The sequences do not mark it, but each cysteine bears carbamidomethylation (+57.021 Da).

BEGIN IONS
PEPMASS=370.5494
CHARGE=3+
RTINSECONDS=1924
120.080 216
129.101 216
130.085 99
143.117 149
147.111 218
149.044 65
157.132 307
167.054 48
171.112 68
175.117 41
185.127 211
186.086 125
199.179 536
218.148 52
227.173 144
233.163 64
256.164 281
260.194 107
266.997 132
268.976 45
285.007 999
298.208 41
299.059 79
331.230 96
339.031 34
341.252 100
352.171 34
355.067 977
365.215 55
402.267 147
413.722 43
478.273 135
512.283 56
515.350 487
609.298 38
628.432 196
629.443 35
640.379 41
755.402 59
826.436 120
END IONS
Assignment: VALADKFFAK
Posterior probability: 0.99
Modifications: none
Precursor mass error: -1.5 ppm
Backbone bonds with an ion: 8 of 9
Observed mass: 1108.626 Da
Order taken from the database: V1-A2
Interpreted peaks: y1 at 147.111, y2 at 218.148, y3 at 365.215, y4 at 512.283, y5 at 640.379, y6 at 755.402, y7 at 826.436, y7²⁺ at 413.722, b2 at 171.112, y1-H2O at 129.101, y1-NH3 at 130.085, a2 at 143.117, F immonium at 120.080

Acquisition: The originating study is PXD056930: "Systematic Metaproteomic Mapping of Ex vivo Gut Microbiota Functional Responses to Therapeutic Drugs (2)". Recorded for this sample: organism: human gut metagenome; material: feces (ex vivo cultured gut microbiota). Proteins were subjected to digestion with trypsin. Instrument: Orbitrap Exploris 480 (fragmentation by HCD).